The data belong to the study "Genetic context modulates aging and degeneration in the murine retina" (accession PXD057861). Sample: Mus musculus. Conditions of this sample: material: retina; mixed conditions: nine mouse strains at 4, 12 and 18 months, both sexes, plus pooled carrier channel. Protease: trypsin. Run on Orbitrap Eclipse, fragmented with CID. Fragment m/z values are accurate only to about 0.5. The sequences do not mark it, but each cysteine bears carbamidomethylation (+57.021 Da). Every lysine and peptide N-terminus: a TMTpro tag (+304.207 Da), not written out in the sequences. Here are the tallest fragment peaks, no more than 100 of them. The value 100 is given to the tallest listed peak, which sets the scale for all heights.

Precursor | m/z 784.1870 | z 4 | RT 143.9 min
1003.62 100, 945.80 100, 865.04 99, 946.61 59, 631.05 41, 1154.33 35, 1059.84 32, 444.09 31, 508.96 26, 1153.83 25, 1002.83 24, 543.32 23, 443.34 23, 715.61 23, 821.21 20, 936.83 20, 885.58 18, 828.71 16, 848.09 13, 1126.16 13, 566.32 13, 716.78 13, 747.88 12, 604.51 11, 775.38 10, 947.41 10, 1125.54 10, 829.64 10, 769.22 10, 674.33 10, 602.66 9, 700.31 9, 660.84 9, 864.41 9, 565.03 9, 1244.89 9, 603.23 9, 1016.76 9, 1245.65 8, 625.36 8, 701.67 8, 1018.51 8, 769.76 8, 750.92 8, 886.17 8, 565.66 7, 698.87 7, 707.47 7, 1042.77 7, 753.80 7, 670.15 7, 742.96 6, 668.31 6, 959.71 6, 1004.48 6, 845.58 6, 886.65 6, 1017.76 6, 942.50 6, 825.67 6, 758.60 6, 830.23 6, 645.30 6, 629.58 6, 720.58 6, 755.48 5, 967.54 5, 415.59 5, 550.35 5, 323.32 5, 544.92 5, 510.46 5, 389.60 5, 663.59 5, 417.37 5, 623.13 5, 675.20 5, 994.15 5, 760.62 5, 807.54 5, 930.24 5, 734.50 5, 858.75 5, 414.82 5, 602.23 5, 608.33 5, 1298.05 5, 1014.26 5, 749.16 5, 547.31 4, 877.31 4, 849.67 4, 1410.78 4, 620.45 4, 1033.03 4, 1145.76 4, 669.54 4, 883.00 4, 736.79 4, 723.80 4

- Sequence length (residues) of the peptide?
  Number of residues: 23.

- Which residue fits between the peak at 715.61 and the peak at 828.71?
  The spacing comes out at 113.10. That corresponds to leucine or isoleucine (L/I), residue mass 113.08.

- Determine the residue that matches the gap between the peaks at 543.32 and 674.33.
  It works out to 131.01, which fits methionine (M) (residue mass 131.04).

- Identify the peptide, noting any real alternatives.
  LAILLGMLDPVEKDDNNMPVTAR
Reliability: 99%

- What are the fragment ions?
  y5+ = 543.32; y6+ = 674.33; y14++ = 945.80; y14+++ = 631.05; y16++ = 1059.84; y17++ = 1125.54; y18++ = 1153.83; y18+++ = 769.76; b3+ = 602.66; b4+ = 715.61; b5+ = 828.71; b6+ = 885.58; b7+ = 1016.76; b9+ = 1244.89; y6+ iso1 = 675.20; b4+ iso1 = 716.78; b5+ iso1 = 829.64; b7+ iso1 = 1017.76

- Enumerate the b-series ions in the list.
  b3, b4, b5, b6, b7 and b9.